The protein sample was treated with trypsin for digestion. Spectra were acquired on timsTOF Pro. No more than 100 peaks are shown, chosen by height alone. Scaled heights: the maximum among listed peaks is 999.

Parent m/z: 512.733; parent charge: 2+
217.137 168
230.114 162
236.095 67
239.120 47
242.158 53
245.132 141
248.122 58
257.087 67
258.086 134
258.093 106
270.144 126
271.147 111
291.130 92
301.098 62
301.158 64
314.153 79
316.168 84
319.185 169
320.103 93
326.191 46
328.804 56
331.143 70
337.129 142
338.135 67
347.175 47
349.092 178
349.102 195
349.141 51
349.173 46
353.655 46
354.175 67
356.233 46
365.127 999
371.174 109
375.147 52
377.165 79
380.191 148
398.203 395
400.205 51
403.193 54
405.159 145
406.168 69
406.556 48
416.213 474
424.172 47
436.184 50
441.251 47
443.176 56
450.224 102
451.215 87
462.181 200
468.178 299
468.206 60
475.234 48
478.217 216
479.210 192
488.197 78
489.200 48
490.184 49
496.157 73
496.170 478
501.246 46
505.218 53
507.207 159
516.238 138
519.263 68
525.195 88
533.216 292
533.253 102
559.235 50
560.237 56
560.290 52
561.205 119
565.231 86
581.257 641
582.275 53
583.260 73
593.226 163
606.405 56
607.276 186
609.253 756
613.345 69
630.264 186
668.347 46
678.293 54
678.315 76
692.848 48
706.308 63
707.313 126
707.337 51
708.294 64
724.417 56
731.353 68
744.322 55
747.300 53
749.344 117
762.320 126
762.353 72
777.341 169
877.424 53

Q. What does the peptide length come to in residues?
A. It contains 10 residues.

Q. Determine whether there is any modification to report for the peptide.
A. Yes, modified as follows: carbamidomethylation on C3.

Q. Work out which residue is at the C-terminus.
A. Alanine (A)

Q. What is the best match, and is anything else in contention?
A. IMC[Carbamidomethyl]GFPATGA [99%]

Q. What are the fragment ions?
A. y3 at 248.122, y5 at 416.213, b2 at 245.132, b3 at 405.159, b4 at 462.181, b5 at 609.253, b6 at 706.308, b7 at 777.341, y3-H2O at 230.114, y5-H2O at 398.203, y8-H2O at 762.320, a2 at 217.137, a3 at 377.165, a5 at 581.257, a7 at 749.344, internal-PAT at 270.144, internal-MC[Carbamidomethyl]G at 349.102, internal-C[Carbamidomethyl]GF at 365.127, internal-MC[Carbamidomethyl]GF at 496.170

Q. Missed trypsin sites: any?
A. None were missed.

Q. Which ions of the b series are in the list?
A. b2, b3, b4, b5, b6 and b7.